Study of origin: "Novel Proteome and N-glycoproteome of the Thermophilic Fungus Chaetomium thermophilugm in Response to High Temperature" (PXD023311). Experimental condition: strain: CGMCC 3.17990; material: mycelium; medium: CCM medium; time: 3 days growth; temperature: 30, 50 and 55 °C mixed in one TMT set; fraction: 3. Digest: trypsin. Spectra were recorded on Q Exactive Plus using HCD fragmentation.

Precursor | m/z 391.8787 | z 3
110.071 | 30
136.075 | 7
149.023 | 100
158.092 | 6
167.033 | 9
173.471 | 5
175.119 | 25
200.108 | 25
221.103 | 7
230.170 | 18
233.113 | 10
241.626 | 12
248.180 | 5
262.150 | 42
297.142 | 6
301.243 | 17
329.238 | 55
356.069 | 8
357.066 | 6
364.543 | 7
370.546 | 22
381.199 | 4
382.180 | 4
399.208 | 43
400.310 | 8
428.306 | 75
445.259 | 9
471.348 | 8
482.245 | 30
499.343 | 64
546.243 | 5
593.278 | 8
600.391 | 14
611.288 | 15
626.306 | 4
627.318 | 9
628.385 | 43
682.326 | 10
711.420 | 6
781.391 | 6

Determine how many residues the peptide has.
Number of residues: 8.

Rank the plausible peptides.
{"(tmt)-VVAEM(ox)HSR": 0.99}

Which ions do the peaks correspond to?
110.071  immonium H
158.092  y1-NH3
175.119  y1
200.108  y3^2
230.170  tag ion
262.150  y2
301.243  a1
329.238  b1
370.546  p-CH4SO^3
381.199  y3-H2O
382.180  y3-NH3
399.208  y3
400.310  a2
428.306  b2
471.348  a3
482.245  y4-CH4SO
499.343  b3
546.243  y4
600.391  a4
611.288  y5-CH4SO
628.385  b4
682.326  y6-CH4SO
711.420  b5-CH4SO
781.391  y7-CH4SO

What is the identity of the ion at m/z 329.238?
Assignment for m/z 329.238: b1, i.e. the first residue (V), charge 1+.